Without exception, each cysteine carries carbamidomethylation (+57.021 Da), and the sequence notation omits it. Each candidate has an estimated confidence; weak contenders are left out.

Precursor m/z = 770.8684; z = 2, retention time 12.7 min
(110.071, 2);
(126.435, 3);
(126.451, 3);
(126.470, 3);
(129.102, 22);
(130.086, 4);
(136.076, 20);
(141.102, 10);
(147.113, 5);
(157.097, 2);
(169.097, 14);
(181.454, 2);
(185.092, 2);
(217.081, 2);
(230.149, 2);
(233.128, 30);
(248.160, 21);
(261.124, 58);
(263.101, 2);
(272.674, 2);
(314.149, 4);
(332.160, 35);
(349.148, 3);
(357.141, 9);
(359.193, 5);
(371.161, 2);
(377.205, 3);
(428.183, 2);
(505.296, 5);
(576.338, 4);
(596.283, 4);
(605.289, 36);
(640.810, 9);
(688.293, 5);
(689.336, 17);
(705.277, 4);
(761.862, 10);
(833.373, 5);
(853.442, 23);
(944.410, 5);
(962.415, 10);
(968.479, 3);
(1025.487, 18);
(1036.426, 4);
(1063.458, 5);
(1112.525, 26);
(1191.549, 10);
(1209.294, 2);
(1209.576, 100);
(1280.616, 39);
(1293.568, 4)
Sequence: YPAPSGDGGYAKETK
P(correct): 0.99
Calculated mass: 1539.7205 Da; Precursor error: +1.1 ppm; Explained intensity: 91%; Bond coverage: 12 of 14; Organism: Sordaria macrospora; Precursor neutral mass: 1539.722 Da; Order not shown by the fragments: G8-Y10
Annotation:
147.113 → y1
248.160 → y2
377.205 → y3
505.296 → y4
576.338 → y5
853.442 → y8
968.479 → y9
1025.487 → y10
1112.525 → y11
1209.576 → y12
605.289 → y12^2
1280.616 → y13
640.810 → y13^2
689.336 → y14^2
261.124 → b2
332.160 → b3
688.293 → b7
1036.426 → b11
1293.568 → b13
129.102 → y1-18
130.086 → y1-17
230.149 → y2-18
359.193 → y3-18
1191.549 → y12-18
596.283 → y12-18^2
314.149 → b3-18
233.128 → a2
761.862 → p-18^2
141.102 → internal PA-28
157.097 → internal PS-28
169.097 → internal PA
185.092 → internal PS
349.148 → internal GGYA
357.141 → internal PSGD
136.076 → imm Y

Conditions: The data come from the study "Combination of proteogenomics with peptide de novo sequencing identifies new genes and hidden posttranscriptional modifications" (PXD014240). Biological source: Sordaria macrospora. The sample: strain: R19027 (wild type); genotype: wild type; genome: PRJNA391581; material: mycelium; time: 7 days; medium: BMM liquid medium; method: trypsin digestion, pH 8. Proteolysis was carried out with trypsin.